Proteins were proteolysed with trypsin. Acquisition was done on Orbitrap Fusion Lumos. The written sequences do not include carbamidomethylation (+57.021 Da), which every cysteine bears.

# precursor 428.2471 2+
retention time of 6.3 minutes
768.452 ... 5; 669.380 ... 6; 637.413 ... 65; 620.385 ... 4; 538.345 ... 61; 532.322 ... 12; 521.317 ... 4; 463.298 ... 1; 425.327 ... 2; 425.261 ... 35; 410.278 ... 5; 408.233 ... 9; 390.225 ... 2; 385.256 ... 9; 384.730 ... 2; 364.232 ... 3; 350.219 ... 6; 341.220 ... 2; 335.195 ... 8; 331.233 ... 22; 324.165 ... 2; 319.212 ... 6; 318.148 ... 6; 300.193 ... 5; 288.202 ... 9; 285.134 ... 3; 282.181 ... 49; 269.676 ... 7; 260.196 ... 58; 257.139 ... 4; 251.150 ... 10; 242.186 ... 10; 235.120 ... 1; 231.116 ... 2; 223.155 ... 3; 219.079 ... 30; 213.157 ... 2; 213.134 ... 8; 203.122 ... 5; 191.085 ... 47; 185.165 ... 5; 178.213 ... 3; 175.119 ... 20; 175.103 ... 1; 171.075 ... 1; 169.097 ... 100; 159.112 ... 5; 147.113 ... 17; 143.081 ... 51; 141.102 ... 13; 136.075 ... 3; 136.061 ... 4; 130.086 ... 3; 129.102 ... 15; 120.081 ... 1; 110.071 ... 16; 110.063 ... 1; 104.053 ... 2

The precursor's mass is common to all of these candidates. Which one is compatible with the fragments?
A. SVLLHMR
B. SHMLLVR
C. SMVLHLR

Choice C (SMVLHLR).

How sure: high
Ion assignments: {"y1": 175.119, "y2": 288.202, "y3": 425.261, "y4": 538.345, "y4++": 269.676, "y5": 637.413, "y5++": 319.212, "y6": 768.452, "y6++": 384.730, "b2": 219.079, "b3": 318.148, "y3-NH3": 408.233, "y4-NH3": 521.317, "y5-NH3": 620.385, "a2": 191.085, "int. VL-CO": 185.165, "int. MV-CO": 203.122, "int. VL": 213.157, "int. LH-CO": 223.155, "int. MV": 231.116, "int. LH": 251.150, "int. VLH": 350.219, "int. LHL": 364.232, "imm(M)": 104.053, "imm(H)": 110.071}